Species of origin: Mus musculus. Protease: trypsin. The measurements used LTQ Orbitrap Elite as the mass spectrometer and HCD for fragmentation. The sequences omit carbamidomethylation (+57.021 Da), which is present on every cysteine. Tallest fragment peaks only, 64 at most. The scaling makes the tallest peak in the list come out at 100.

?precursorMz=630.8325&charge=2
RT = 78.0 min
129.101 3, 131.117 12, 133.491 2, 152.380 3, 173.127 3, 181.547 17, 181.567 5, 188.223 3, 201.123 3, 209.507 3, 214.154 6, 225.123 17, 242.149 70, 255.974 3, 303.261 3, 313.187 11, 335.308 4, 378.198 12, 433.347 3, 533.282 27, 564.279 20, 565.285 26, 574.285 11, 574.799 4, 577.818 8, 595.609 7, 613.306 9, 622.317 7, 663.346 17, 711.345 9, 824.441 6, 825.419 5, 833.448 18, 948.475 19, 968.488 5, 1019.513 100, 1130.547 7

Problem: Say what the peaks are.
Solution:
y10: 1019.513
b2: 242.149
y11-H2O++: 565.285
y5: 564.279
y9: 948.475
y8: 833.448
y6: 663.346
b2-NH3: 225.123
y4: 378.198
y11++: 574.285
b3: 313.187
y11-NH3: 1130.547
p-NH3++: 622.317
a2: 214.154
y1-H2O: 129.101

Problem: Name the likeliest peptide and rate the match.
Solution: IQADGLVWGSSK
Certainty: very strong

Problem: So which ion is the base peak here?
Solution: mz=1019.513; ion=y10; description=the last 10 residues (ADGLVWGSSK), charge 1+

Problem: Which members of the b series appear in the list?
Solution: b2 and b3.

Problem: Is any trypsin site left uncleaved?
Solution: None were missed.

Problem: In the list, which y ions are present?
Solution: y4, y5, y6, y8, y9, y10 and y11.